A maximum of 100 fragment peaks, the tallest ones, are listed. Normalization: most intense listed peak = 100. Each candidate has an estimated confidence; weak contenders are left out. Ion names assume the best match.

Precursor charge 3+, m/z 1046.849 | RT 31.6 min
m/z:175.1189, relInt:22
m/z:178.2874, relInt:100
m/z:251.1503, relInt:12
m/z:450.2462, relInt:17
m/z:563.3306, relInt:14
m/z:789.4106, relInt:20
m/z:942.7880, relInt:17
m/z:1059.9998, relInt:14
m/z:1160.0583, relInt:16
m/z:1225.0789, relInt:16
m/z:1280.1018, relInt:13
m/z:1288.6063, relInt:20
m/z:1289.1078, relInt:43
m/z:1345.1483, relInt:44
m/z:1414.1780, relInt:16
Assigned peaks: 175.1189 y1; 789.4106 y7; 1059.9998 y20 2+; 1160.0583 y22 2+; 1288.6063 y24 2+; 1345.1483 y25 2+; 450.2462 b5; 563.3306 b6; 1280.1018 y24-NH3 2+; 251.1503 int(LH); 1289.1078 y24 2+ iso1
Matches:
1. AAGLHLQESIAEQGALRDASESDVEASLDR (0.60)

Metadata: Biological source: Escherichia coli. Experimental condition: run type: fraction series; strain: K12; material: affinity pull-down eluate from cell lysate; genotype: SPA-tagged nusG; treatment: anti-FLAG pull-down, bait NusG; extract: sulfo-SDA crosslinked tryptic peptides, peptide size exclusion fraction; fraction: SEC fraction 06. The proteins had been digested by trypsin. MS instrument: Orbitrap Fusion Lumos.